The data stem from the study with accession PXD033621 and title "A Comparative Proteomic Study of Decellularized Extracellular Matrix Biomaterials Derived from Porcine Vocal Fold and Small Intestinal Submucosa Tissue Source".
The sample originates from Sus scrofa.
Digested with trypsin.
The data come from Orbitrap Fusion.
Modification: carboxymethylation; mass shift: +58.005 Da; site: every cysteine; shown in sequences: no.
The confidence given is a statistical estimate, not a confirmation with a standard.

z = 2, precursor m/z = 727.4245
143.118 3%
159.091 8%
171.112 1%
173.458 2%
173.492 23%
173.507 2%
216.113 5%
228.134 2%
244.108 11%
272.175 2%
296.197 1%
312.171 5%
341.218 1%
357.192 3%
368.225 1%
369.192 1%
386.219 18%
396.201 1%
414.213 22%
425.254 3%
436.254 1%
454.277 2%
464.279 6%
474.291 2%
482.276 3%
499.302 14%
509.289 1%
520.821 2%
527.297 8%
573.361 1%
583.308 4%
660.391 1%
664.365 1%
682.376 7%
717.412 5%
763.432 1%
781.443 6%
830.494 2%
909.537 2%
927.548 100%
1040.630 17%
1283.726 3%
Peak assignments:
ion	m/z
y9	927.548
b4	414.213
a4	386.219
y10	1040.630
a5	499.302
int GW	244.108
immonium W	159.091
b5	527.297
y9++	464.279
y7	717.412
int GW-CO	216.113
int PLGSVE	583.308
a2	143.118
int IGW	357.192
y12	1283.726
y8	830.494
y4	474.291
y9-H2O	909.537
b3	228.134
y10++	520.821
b5-H2O	509.289
b2	171.112
y5	573.361
b4-H2O	396.201
y6	660.391
Sequence: GIGWIPLGSVEVVK
Estimated confidence: 0.99
Modifications: none; Elemental formula: C69H112N16O18; Monoisotopic mass: 1452.8341 Da; Cleavages seen: 9 of 13; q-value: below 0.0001; Neutral mass: 1452.834 Da; Order not shown by the fragments: G1-I2, E11-K14